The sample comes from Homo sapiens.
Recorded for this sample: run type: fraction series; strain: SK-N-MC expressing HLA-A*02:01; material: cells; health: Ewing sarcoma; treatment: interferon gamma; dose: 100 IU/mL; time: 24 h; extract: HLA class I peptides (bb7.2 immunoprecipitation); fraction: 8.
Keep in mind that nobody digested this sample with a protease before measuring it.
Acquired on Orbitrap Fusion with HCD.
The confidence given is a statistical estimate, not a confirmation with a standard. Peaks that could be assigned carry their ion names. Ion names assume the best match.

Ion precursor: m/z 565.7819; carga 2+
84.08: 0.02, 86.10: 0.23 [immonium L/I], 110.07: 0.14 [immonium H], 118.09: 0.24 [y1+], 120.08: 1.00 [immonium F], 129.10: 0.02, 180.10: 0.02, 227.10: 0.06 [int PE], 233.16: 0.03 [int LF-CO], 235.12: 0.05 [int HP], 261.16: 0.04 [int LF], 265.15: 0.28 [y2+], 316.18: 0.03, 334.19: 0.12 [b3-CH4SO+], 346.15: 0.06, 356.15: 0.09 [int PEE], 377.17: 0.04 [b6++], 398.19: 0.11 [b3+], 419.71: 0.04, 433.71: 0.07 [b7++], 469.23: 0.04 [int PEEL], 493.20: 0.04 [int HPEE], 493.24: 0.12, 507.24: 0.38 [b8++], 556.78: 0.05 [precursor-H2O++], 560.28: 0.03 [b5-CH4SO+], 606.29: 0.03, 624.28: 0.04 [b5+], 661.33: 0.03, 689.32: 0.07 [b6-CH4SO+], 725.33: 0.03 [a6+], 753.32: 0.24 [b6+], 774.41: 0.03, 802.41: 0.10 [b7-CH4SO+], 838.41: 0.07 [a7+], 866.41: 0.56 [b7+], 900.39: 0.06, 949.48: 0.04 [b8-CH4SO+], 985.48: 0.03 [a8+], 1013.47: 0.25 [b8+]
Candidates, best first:
#1 LM[Oxidation]HPEELFV | very high, 99%
Chemical formula: C52H79N11O15S
Share of listed intensity explained: 90%
Bonds covered: 5 of 8
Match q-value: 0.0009
Source protein: General transcription factor II-I repeat domain-containing protein 1 (GTF2IRD1, Q9UHL9)
Residues: 595-603
Precursor neutral mass: 1129.549 Da